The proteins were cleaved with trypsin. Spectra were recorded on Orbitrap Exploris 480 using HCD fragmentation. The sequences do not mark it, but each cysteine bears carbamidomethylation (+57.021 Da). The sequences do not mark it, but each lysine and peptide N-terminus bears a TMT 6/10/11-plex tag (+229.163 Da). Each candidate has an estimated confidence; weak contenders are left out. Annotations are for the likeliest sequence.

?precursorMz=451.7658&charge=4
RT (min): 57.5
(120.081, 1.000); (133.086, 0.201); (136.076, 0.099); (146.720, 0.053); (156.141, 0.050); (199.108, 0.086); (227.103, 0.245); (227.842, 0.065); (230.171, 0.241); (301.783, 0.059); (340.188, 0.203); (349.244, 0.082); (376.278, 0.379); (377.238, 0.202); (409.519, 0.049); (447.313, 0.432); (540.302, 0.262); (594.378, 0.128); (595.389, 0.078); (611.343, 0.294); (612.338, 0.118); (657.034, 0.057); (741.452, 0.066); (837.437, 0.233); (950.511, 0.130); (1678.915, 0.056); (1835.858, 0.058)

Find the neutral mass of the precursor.
Applying (m/z − 1.00728) × 4 yields 1803.034 Da.

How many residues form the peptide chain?
A total of 11 residues.

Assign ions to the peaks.
376.278,y1
447.313,y2
594.378,y3
741.452,y4
377.238,b1
540.302,b2
611.343,b3
837.437,b5
950.511,b6
349.244,a1
199.108,internal PE-CO
227.103,internal PE
340.188,internal PEL
120.081,imm F
136.076,imm Y
230.171,whole tag

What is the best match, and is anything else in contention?
* FYAPELLFFAK: very strong

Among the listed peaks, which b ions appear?
b1, b2, b3, b5 and b6.

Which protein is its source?
Albumin (ALB, P02768), residues 173 to 183.

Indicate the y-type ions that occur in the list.
y1, y2, y3 and y4.

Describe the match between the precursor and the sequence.
Referenced to the computed m/z of 451.7667, the error is -2.0 ppm.